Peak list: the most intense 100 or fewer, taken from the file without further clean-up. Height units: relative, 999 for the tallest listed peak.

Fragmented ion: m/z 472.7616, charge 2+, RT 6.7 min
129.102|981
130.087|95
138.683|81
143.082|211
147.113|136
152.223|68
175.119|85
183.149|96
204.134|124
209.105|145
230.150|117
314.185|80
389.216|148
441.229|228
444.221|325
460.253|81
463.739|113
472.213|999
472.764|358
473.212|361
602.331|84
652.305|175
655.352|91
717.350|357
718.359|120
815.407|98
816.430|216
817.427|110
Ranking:
1) KVDAAAGQGK [99%]
Modified residues: none
Formula: C39H69N13O14
Calculated monoisotopic mass: 943.5087 Da
Cleavages seen: 7 of 9
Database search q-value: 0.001
Observed mass: 943.509 Da
Matched peaks: 129.102 (y1-H2O), 130.087 (y1-NH3), 147.113 (y1), 204.134 (y2), 314.185 (y3-H2O), 389.216 (y4), 460.253 (y5), 472.764 (prec++), 602.331 (y7), 717.350 (y8), 718.359 (y8 isotope), 816.430 (y9), 817.427 (y9 isotope)

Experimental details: Sample conditions: strain: H9c2. Digestion: trypsin. Acquired with HCD fragmentation.